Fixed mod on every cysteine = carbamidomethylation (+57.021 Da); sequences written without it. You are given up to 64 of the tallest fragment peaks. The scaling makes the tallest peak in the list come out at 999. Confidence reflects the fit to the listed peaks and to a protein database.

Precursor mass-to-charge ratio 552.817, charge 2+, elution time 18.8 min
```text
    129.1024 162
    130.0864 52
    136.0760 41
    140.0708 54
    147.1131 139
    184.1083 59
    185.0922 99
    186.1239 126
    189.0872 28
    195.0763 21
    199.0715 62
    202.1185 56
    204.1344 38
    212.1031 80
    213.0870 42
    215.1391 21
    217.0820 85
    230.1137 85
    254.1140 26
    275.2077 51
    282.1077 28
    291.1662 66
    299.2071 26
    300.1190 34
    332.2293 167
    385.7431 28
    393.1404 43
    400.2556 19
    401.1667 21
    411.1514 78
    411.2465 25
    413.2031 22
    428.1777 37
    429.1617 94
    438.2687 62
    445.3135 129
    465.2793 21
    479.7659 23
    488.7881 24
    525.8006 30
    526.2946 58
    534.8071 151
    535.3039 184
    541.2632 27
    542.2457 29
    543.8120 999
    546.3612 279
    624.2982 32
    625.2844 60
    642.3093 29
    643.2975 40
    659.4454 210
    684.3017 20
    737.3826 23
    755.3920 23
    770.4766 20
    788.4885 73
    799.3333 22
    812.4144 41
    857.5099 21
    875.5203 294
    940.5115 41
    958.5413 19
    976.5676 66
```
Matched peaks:
147.11	y1
275.21	y2
332.23	y3
445.31	y4
546.36	y5
659.45	y6
788.49	y7
875.52	y8
438.27	y8++
976.57	y9
488.79	y9++
230.11	b2
479.77	b9++
129.10	y1-H2O
130.09	y1-NH3
770.48	y7-H2O
385.74	y7-H2O++
857.51	y8-H2O
212.10	b2-H2O
213.09	b2-NH3
300.12	b3-NH3
428.18	b4-H2O
429.16	b4-NH3
541.26	b5-H2O
542.25	b5-NH3
642.31	b6-H2O
643.30	b6-NH3
755.39	b7-H2O
812.41	b8-H2O
940.51	b9-H2O
202.12	a2
543.81	prec-H2O++
186.12	internal-GK
189.09	internal-TS
199.07	internal-SE-H2O
215.14	internal-LT
217.08	internal-SE
299.21	internal-LGK
400.26	internal-TLGK
Candidates, best first:
1. QTSELTLGKK 0.99
Molecular formula: C47H85N13O17 | Monoisotopic mass: 1103.6186 Da | Neutral mass: 1103.619 Da

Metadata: Sample conditions: run type: standard. Acquired with HCD fragmentation. Origin: chemical peptide synthesis.